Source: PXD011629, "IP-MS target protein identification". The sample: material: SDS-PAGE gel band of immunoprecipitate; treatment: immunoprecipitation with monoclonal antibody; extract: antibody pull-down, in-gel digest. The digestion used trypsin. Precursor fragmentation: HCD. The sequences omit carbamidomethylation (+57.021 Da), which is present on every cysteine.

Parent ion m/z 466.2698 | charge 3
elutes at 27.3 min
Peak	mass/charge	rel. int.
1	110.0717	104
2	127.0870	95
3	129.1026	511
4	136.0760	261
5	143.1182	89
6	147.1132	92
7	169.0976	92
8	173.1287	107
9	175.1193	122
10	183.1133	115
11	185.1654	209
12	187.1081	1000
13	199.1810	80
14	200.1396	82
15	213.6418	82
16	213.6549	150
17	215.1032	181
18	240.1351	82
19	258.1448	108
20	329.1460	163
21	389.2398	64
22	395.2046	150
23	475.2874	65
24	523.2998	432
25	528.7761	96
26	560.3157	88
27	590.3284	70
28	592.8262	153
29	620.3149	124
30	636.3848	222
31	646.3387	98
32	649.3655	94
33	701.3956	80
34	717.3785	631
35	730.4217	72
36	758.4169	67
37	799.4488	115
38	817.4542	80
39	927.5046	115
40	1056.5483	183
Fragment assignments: 147.11: y1, 523.30: y4, 636.38: y5, 799.45: y6, 927.50: y7, 1056.55: y8, 528.78: y8^2, 592.83: y9^2, 649.37: y10^2, 129.10: y1-H2O, 185.17: a2, 136.08: imm(Y)
Match: VLKEQYLGYRK
Confidence: high, 99%
Modifications: none | Chemical formula: C65H105N17O17 | Monoisotopic mass: 1395.7874 Da | Precursor error: +0.1 ppm | Intensity explained: 37% | Bond coverage: 8 of 10 | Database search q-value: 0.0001 | Source protein: Nucleoporin p58/p45 (NUP58, Q9BVL2) | Protein positions: 412-422 | Organism: Homo sapiens | Precursor neutral mass: 1395.788 Da | Stretches of unproven order: G8-R10